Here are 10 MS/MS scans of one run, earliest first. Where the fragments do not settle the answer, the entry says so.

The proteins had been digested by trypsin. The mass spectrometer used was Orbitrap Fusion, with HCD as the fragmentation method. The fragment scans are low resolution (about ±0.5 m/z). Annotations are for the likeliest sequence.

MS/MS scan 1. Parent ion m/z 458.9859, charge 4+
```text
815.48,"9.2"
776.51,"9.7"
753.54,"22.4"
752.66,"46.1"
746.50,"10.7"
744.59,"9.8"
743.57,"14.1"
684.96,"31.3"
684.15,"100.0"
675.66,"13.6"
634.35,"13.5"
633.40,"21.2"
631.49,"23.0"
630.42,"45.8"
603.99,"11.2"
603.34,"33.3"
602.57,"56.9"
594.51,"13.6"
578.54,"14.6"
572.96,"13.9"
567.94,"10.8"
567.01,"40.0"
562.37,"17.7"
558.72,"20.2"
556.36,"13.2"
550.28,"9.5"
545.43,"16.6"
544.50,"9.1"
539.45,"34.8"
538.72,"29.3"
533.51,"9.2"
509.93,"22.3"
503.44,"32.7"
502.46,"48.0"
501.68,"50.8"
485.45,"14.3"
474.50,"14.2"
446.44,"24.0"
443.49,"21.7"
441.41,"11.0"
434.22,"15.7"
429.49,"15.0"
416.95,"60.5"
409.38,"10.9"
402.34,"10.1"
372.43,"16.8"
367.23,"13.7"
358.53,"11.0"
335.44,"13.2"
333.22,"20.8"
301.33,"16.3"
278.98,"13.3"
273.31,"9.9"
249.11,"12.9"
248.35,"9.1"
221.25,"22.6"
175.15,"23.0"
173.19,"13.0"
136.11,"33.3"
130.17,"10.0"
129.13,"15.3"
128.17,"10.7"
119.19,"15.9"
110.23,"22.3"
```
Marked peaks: 175.15 -> y1+ +R, 556.36 -> y4+ +PQR, 335.44 -> y5++ +L, 416.95 -> y6++ +Y, 474.50 -> y7++ +D, 509.93 -> y8++ +A, 567.01 -> y9++ +N, 602.57 -> y10++ +A, 684.15 -> y11++ +Y, 752.66 -> y12++ +H, 443.49 -> b8++, 815.48 -> y6-NH3+, 173.19 -> a2+, 110.23 -> imm. H, 136.11 -> imm. Y
Call: VTQHYANADYLPQRR isolated at M+1 (confidence 99%)
Mods: none | Intensity explained: 35% | Cleavages seen: 10 of 14 | Residues the ladder does not order: V1-Q3, P12-R14

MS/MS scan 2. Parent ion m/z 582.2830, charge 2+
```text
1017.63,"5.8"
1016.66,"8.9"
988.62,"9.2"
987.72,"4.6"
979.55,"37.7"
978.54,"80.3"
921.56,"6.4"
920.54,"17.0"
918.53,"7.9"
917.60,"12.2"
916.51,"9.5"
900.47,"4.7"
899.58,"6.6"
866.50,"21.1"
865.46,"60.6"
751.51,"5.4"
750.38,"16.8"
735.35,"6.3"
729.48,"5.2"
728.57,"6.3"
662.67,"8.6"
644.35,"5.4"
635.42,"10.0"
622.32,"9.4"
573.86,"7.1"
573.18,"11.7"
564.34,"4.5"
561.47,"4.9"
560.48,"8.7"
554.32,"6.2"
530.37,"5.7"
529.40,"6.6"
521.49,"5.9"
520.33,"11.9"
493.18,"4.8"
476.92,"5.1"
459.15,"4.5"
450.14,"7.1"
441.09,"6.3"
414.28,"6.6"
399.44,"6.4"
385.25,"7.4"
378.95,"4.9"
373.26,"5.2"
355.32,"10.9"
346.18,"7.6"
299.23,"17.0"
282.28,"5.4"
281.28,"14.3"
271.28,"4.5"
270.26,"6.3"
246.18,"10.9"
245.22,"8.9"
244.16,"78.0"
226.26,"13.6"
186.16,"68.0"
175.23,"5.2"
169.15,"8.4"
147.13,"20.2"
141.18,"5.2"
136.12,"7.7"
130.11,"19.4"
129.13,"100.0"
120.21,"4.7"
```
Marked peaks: 147.13 -> y1+ +K, 244.16 -> y2+ +P, 373.26 -> y3+ +E, 520.33 -> y4+ +F, 635.42 -> y5+ +D, 750.38 -> y6+ +N[Deamidated], 865.46 -> y7+ +D, 978.54 -> y8+ +I, 186.16 -> b2+ +GK, 299.23 -> b3+ +I, 414.28 -> b4+ +D, 529.40 -> b5+ +N[Deamidated], 644.35 -> b6+ +D, 920.54 -> b8+ +FE, 129.13 -> y1-H2O+, 226.26 -> y2-H2O+, 355.32 -> y3-H2O+, 169.15 -> b2-NH3+, 281.28 -> b3-H2O+, 573.18 -> prec-H2O++, 120.21 -> imm. F, 751.51 -> y6+ 13C, 866.50 -> y7+ 13C, 921.56 -> b8+ 13C, 979.55 -> y8+ 13C
Call: GKIDN[Deamidated]DFEPK (confidence 99%)
Mods: deamidation on N5 | Intensity explained: 70% | Cleavages seen: 8 of 9 | Residues the ladder does not order: G1-K2

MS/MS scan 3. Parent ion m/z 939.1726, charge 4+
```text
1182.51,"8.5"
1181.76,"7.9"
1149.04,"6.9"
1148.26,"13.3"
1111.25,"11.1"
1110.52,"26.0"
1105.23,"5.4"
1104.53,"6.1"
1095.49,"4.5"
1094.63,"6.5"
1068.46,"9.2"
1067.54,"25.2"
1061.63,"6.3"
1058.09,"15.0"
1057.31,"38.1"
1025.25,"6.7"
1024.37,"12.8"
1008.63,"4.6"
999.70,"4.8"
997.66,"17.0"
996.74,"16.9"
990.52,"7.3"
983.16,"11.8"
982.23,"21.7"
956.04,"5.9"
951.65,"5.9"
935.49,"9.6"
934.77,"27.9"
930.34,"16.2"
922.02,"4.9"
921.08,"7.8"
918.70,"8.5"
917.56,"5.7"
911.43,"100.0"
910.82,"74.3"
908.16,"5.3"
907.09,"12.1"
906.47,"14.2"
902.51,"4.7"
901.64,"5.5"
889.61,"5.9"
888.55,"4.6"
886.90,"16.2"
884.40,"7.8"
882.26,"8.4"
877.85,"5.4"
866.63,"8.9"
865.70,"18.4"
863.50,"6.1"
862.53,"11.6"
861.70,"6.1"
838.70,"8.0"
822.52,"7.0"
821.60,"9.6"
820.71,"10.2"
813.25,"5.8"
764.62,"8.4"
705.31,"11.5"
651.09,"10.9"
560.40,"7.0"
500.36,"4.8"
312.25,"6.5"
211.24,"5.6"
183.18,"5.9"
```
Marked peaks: 862.53 -> y8+, 500.36 -> y9++ +H, 651.09 -> y12++ +PTC, 865.70 -> y16++, 1008.63 -> y19++ +GTQ, 1057.31 -> y20++ +P, 705.31 -> y20+++, 838.70 -> y25+++, 1024.37 -> y30+++, 1110.52 -> y32+++ +EE, 211.24 -> b2+ +IP, 312.25 -> b3+ +T, 183.18 -> a2+, 918.70 -> y27+++ or b27+++, 934.77 -> prec-H2O++++, 863.50 -> y8+ 13C
Call: IPTLEECDVCHGSGAKPGTQPQTCPTCHGSGQVQMR isolated at M+1 (confidence 75%)

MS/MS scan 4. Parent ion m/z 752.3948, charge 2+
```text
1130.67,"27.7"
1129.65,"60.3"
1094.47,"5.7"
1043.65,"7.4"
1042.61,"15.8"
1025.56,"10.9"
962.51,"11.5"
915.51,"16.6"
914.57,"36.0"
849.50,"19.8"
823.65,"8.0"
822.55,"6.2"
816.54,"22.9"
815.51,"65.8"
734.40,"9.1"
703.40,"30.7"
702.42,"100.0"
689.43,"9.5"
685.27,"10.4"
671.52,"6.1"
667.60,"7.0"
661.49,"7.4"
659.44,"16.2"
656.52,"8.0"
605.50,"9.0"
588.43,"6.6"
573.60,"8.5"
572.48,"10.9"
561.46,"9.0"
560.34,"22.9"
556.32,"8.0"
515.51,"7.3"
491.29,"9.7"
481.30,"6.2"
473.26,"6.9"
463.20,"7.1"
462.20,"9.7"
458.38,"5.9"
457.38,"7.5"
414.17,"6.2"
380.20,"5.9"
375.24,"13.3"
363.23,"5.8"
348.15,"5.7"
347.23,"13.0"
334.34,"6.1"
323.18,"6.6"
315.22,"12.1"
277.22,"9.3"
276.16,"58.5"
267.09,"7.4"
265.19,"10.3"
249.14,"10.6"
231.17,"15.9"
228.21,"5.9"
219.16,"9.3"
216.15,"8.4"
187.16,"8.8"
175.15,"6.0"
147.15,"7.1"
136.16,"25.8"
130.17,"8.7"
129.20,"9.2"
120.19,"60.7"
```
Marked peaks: 147.15 -> y1+ +K, 491.29 -> y5+, 702.42 -> y7+ +PN, 815.51 -> y8+ +L, 914.57 -> y9+ +V, 1042.61 -> y10+ +Q, 1129.65 -> y11+ +S, 276.16 -> b3+ +GAF, 375.24 -> b4+ +V, 462.20 -> b5+ +S, 689.43 -> b7+ +QV, 473.26 -> y5-H2O+, 588.43 -> y6-NH3+, 685.27 -> y7-NH3+, 1025.56 -> y10-NH3+, 556.32 -> y11-H2O++, 572.48 -> b6-H2O+, 671.52 -> b7-H2O+, 347.23 -> a4+, 661.49 -> a7+, 129.20 -> b2+ or y1-H2O+, 120.19 -> imm. F, 703.40 -> y7+ 13C, 816.54 -> y8+ 13C, 915.51 -> y9+ 13C, 1043.65 -> y10+ 13C, 1130.67 -> y11+ 13C
Call: GAFVSQVLPNS[Formyl]SAAK (confidence 40%) or GAFVSQVLPNSS[Formyl]AAK (confidence 40%)
The site of the modification is ambiguous.

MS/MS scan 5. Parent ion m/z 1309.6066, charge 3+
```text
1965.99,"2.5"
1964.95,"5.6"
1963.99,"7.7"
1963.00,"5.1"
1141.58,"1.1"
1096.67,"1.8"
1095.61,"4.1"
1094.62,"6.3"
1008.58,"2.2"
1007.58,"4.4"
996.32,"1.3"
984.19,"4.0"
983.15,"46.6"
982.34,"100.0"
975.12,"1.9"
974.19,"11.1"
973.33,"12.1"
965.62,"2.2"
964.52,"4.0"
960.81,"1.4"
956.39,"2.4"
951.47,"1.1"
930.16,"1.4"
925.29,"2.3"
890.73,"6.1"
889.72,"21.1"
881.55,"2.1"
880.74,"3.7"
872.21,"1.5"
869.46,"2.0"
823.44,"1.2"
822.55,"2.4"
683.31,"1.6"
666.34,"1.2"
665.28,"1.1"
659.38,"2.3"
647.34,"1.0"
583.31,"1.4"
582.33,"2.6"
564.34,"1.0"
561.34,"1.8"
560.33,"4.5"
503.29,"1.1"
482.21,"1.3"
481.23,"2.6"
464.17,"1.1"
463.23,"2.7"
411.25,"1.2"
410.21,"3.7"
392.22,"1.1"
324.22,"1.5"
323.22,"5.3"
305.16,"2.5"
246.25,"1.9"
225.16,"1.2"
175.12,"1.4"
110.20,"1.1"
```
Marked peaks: 560.33 -> b10++, 1963.00 -> b17+, 822.55 -> y7-NH3+, 973.33 -> b17-H2O++, 982.34 -> b17++ or b25+++, 823.44 -> y7-NH3+ 13C
Call: DTIRGFKGIMEGEYDHLPEQAFYM[Oxidation]VGSIEEAVEK with a sodium ion in place of a proton (+21.982 Da); the site is not settled (confidence 40%)

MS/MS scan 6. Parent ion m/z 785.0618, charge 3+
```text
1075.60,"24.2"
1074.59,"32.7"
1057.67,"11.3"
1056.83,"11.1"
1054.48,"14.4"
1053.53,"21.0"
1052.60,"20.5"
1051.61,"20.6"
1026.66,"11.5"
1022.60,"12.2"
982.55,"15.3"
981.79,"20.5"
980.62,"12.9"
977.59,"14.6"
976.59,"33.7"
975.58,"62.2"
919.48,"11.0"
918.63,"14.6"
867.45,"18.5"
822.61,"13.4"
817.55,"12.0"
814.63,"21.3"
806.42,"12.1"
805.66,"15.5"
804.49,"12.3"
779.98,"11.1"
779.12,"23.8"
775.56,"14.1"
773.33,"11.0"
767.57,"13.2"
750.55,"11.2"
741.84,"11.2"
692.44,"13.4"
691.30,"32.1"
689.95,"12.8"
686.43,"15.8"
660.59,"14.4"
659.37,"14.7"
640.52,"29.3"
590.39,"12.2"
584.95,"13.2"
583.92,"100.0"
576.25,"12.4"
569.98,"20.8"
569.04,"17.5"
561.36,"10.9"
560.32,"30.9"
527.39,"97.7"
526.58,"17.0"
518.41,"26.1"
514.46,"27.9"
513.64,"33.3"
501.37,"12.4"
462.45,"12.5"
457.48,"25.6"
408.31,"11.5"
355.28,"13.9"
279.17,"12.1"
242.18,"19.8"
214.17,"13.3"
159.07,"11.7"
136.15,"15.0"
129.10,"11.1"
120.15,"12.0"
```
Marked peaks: 590.39 -> y5+, 691.30 -> y6+ +T, 804.49 -> y7+ +L, 918.63 -> y8+ +N, 975.58 -> y9+ +G, 1074.59 -> y10+ +V, 408.31 -> b3+ +RHN, 1053.53 -> b9+, 527.39 -> b9++, 583.92 -> b10++ +L, 640.52 -> b11++ +I, 689.95 -> b12++ +V, 775.56 -> b14++ +GN, 214.17 -> y2-H2O+, 129.10 -> a1+, 779.12 -> prec-H2O+++, 692.44 -> y6+ 13C, 919.48 -> y8+ 13C, 976.59 -> y9+ 13C, 1054.48 -> b9+ 13C, 1075.60 -> y10+ 13C
Call: RHNN[Deamidated]QGESELIVGNLTLNMGR (confidence 60%) or RHNNQ[Deamidated]GESELIVGNLTLNMGR (confidence 20%) or RHN[Deamidated]NQGESELIVGNLTLNMGR (confidence 10%)
The site of the modification is ambiguous.

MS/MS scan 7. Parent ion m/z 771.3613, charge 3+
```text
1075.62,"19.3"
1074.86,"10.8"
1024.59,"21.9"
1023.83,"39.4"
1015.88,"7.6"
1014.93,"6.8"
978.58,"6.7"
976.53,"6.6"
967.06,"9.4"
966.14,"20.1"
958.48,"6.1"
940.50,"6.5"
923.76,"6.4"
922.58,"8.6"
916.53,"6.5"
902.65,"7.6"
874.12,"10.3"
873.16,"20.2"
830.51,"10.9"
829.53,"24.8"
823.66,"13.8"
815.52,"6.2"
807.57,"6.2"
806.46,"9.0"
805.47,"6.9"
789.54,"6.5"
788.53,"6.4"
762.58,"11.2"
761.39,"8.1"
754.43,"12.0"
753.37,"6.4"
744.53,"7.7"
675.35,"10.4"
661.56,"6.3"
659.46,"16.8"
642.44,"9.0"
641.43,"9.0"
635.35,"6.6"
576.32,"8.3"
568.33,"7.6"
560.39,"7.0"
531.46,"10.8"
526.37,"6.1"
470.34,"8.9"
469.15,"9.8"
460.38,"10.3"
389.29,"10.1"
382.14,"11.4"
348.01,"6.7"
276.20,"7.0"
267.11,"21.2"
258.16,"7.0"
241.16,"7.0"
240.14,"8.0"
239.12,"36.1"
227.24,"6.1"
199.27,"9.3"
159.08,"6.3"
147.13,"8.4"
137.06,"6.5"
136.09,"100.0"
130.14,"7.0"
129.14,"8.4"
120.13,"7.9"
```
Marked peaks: 147.13 -> y1+ +K, 276.20 -> y2+ +E, 389.29 -> y3+ +L, 460.38 -> y4+ +A, 531.46 -> y5+ +A, 659.46 -> y6+ +Q, 829.53 -> y8+ +GI, 823.66 -> y15++, 873.16 -> y16++ +V, 922.58 -> y17++ +V, 966.14 -> y18++ +S, 1023.83 -> y19++ +D, 267.11 -> b2+ +YC, 382.14 -> b3+ +D, 469.15 -> b4+ +S, 129.14 -> y1-H2O+, 258.16 -> y2-H2O+, 641.43 -> y6-H2O+, 642.44 -> y6-NH3+, 754.43 -> y7-H2O+, 940.50 -> y9-NH3+, 239.12 -> a2+, 136.09 -> imm. Y, 830.51 -> y8+ 13C
Call: YCDSVVCHIN[+0.9840]GYQGIQAALEK (confidence 65%) or YCDSVVCHINGYQ[+0.9840]GIQAALEK (confidence 25%)
The site of the modification is ambiguous.

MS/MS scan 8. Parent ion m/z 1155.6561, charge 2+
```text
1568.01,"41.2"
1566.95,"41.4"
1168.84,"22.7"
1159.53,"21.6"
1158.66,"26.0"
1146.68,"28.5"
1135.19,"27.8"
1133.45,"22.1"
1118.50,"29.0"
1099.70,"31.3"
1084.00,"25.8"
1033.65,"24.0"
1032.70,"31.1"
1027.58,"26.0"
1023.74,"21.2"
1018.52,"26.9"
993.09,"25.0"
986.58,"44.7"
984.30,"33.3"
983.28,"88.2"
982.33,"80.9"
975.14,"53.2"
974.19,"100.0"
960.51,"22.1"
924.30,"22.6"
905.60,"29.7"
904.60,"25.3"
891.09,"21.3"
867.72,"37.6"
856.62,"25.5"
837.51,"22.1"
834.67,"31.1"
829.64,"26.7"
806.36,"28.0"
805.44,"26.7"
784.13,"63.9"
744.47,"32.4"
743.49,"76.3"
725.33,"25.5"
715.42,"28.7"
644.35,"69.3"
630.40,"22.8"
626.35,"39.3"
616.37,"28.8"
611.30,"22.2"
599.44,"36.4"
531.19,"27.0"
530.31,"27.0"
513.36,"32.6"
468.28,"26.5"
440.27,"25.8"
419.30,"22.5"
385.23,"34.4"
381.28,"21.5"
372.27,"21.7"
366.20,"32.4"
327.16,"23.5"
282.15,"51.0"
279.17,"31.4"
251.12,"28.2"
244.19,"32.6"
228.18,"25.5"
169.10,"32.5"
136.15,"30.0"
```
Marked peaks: 244.19 -> y2+ +PK, 372.27 -> y3+ +K, 834.67 -> y7+, 1099.70 -> y9+ +HQ, 1566.95 -> y14+, 784.13 -> y14++, 974.19 -> y18++, 644.35 -> b7+, 743.49 -> b8+ +V, 513.36 -> b6-H2O+, 626.35 -> b7-H2O+, 725.33 -> b8-H2O+, 616.37 -> a7+, 715.42 -> a8+, 136.15 -> imm. Y, 744.47 -> b8+ 13C, 1568.01 -> y14+ 13C
Call: FGASPAIVPSAVIHQLSVYKPK isolated at M+1 (confidence 90%)
Mods: none | Intensity explained: 34% | Cleavages seen: 7 of 21 | Residues the ladder does not order: F1-S4, P5-I7, P9-I13, H14-Q15, L16-Y19, P21-K22

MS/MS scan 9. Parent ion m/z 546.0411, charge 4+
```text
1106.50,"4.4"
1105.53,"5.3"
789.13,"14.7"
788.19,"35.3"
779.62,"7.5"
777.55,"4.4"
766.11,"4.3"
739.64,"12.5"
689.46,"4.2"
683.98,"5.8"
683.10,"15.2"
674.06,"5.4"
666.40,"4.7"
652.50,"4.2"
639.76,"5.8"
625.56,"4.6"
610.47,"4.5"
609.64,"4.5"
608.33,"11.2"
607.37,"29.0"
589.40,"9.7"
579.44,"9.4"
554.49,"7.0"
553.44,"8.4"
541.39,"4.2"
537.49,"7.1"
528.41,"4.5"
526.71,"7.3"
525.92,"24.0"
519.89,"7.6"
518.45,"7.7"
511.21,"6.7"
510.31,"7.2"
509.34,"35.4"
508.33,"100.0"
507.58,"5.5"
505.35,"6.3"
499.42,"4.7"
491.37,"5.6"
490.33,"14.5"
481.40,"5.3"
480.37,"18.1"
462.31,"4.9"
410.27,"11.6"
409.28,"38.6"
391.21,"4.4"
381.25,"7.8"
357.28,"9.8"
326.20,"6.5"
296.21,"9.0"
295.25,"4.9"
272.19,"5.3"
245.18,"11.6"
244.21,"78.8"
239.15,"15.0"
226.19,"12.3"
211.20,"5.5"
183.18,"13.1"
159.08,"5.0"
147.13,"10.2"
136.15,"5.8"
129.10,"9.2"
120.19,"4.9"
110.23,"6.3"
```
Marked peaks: 147.13 -> y1+ +K, 244.21 -> y2+ +P, 357.28 -> y3+ +I, 541.39 -> y5+ +AI, 625.56 -> y12++, 683.10 -> y13++ +D, 739.64 -> y14++ +L, 788.19 -> y15++ +P, 239.15 -> b2+ +HT, 120.19 -> b2++, 296.21 -> b3+ +G, 409.28 -> b4+ +L, 508.33 -> b5+ +V, 607.37 -> b6+ +V, 129.10 -> y1-H2O+, 226.19 -> y2-H2O+, 391.21 -> b4-H2O+, 490.33 -> b5-H2O+, 589.40 -> b6-H2O+, 211.20 -> a2+, 480.37 -> a5+, 579.44 -> a6+, 410.27 -> b4+ 13C, 491.37 -> b5-H2O+ 13C, 509.34 -> b5+ 13C, 608.33 -> b6+ 13C
Call: HTGLVVPLDAANVDTDAIIPK + a sodium ion in place of a proton (+21.982 Da) (site open) (confidence 90%)

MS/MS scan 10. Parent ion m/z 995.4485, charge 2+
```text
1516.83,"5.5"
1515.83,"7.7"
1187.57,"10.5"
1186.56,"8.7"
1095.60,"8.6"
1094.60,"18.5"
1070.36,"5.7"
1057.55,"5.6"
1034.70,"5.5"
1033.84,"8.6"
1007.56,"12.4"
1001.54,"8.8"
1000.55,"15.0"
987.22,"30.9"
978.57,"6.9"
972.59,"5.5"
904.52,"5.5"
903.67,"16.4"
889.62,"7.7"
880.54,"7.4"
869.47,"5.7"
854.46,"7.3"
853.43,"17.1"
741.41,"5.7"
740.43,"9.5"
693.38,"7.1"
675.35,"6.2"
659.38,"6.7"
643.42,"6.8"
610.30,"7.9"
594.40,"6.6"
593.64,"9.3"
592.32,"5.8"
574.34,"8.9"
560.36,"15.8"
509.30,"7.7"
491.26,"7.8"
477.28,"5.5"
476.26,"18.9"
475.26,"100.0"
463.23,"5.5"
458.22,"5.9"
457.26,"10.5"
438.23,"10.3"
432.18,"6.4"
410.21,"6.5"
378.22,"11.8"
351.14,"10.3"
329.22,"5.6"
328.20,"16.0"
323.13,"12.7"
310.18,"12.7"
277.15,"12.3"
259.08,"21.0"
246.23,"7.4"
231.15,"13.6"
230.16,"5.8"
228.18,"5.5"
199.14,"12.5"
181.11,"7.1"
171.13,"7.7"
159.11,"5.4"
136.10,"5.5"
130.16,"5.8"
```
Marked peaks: 277.15 -> y2+ +EE, 378.22 -> y3+ +T, 475.26 -> y4+ +P, 574.34 -> y5+ +V, 740.43 -> b6+, 853.43 -> b7+ +L, 1000.55 -> b8+ +F, 1057.55 -> b9+ +G, 1186.56 -> b10+ +E, 643.42 -> b11++ +V, 1515.83 -> b13+ +MV, 130.16 -> y1-H2O+, 259.08 -> y2-H2O+, 457.26 -> y4-H2O+, 476.26 -> y4+ 13C, 741.41 -> b6+ 13C, 854.46 -> b7+ 13C, 1001.54 -> b8+ 13C, 1516.83 -> b13+ 13C
Call: LHNMEDLFGEVMVPTEE (confidence 99%)
Mods: none | Intensity explained: 41% | Cleavages seen: 10 of 16 | Residues the ladder does not order: L1-D6